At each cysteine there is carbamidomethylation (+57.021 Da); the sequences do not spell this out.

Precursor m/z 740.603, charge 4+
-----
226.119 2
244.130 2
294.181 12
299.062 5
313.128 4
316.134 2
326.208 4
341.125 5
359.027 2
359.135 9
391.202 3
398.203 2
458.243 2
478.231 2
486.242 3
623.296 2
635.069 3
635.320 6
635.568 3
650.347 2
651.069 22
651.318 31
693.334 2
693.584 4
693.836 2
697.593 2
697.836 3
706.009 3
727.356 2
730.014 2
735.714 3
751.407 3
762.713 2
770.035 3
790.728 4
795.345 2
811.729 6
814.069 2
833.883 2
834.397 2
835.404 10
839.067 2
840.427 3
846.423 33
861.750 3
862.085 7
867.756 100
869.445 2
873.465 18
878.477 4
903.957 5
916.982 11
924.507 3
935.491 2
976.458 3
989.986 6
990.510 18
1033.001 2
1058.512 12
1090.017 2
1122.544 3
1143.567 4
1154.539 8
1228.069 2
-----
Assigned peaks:
y2 294.181
y5 650.347
y7 935.491
y14 2+ 903.957
y16 2+ 989.986
y17 2+ 1058.512
y17 3+ 706.009
y19 2+ 1143.567
y19 3+ 762.713
y20 3+ 811.729
y21 3+ 835.404
y22 3+ 867.756
y22 4+ 651.069
b3 359.135
b3-H2O 341.125
PAM[Oxidation] internal 316.134
PAM[Oxidation]GIH internal 623.296
y22 4+ 13C 651.318
Rank 1: DGWPAM[Oxidation]GIHGDKSQQERDWVLNEFK - highly likely
Modifications: oxidation on M6
Monoisotopic mass: 2958.3719 Da
Intensity explained: 53%
Backbone bonds with an ion: 10 of 24
Measured neutral mass: 2958.383 Da
Order taken from the database: D1-W3, G7-I8, G10-D11, K12-D18, W19-V20, L21-E23, F24-K25

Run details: The specimen is from Homo sapiens. The sample: strain: HEK293T; material: cells. The protease used was trypsin. Fragmentation was done with HCD.